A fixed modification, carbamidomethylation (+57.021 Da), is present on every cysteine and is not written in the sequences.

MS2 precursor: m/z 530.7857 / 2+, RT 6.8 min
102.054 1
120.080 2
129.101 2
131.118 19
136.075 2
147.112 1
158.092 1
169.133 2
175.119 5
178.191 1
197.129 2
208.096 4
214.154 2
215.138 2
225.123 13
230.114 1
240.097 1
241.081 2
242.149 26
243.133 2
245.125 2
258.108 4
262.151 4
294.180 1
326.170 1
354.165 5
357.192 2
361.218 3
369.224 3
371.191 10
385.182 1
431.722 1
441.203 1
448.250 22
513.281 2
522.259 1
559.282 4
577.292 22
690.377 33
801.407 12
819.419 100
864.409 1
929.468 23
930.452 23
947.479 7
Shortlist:
- LQELESVSR (high)
Formula: C44H77N13O17
Monoisotopic mass: 1059.5560 Da
Backbone bonds with an ion: 8 of 8
Precursor neutral mass: 1059.557 Da
Fragment assignments: y1 at 175.119, y2 at 262.151, y3 at 361.218, y4 at 448.250, y5 at 577.292, y6 at 690.377, y7 at 819.419, y8 at 947.479, b2 at 242.149, b3 at 371.191, y1-NH3 at 158.092, y2-NH3 at 245.125, y5-H2O at 559.282, y7-H2O at 801.407, y8-H2O at 929.468, y8-NH3 at 930.452, b2-NH3 at 225.123, b3-NH3 at 354.165, a2 at 214.154, internal-EL-CO at 215.138, internal-QE-CO at 230.114, internal-QE-H2O at 240.097, internal-EL at 243.133, internal-QE at 258.108, imm(E) at 102.054

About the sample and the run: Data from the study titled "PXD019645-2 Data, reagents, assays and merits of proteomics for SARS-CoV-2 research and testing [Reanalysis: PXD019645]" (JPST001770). Protease used: trypsin. The mass spectrometer used for acquisition was Orbitrap Fusion Lumos.